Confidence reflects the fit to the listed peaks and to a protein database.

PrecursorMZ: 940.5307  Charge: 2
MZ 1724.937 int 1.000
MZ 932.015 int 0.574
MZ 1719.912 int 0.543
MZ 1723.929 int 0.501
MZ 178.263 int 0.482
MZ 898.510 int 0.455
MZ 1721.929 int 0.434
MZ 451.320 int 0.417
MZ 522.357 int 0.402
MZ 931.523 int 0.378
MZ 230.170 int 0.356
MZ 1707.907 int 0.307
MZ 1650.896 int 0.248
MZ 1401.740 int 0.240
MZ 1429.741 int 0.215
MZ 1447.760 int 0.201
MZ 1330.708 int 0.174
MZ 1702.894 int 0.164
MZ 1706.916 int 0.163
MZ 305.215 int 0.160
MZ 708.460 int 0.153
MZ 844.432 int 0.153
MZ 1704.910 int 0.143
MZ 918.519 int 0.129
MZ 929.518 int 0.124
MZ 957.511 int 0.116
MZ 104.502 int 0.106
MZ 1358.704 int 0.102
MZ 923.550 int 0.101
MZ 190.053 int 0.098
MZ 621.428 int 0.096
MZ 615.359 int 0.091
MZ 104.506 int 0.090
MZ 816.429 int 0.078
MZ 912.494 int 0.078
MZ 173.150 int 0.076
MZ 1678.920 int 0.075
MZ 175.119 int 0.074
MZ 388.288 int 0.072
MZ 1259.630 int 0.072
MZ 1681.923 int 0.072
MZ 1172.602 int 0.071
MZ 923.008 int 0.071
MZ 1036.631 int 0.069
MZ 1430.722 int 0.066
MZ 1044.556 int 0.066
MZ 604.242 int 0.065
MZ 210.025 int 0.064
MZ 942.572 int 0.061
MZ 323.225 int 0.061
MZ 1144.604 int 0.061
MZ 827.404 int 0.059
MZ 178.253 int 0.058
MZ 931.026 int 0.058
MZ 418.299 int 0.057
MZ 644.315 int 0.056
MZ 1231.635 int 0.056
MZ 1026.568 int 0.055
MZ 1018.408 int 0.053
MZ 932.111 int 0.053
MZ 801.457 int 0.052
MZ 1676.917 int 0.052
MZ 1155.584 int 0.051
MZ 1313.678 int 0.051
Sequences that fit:
#1 RGNNTTSLLSQSVAK(+304.21) (prob. 0.99)
Modifications: a TMTpro tag on K15 | Chemical formula: C72[13C]7H139N23[15N]2O27 | Monoisotopic mass: 1879.0448 Da | Precursor mass error: +1.1 ppm | Intensity explained: 55% | Bonds covered: 9 of 14 | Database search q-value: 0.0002 | Protein: Cytochrome b-c1 complex subunit 2, mitochondrial (Uqcrc2, Q9DB77) | Residues: 301-315 | Taxon: Mus musculus
Fragment ions: 1724.937 = y14 13C, 932.015 = precursor-NH3++, 1723.929 = y14, 451.320 = y1, 522.357 = y2, 931.523 = precursor-H2O++, 1707.907 = y14-NH3 13C, 1401.740 = a14, 1429.741 = b14, 1330.708 = a13, 1706.916 = y14-NH3, 305.215 = intact tag, 708.460 = y4, 844.432 = b8, 929.518 = a9, 957.511 = b9, 1358.704 = b13, 923.550 = y6, 621.428 = y3, 816.429 = a8, 1259.630 = b12, 1172.602 = b11, 1036.631 = y7, 1044.556 = b10, 1144.604 = a11, 827.404 = b8-NH3, 644.315 = b6, 1231.635 = a12, 1155.584 = b11-NH3

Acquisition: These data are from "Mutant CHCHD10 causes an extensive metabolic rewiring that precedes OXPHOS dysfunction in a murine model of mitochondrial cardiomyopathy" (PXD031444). The sample derives from Mus musculus. Sample conditions: material: heart. Proteins were proteolysed with trypsin. The peptide ions were fragmented by HCD; the mass spectrometer was Orbitrap Fusion Lumos.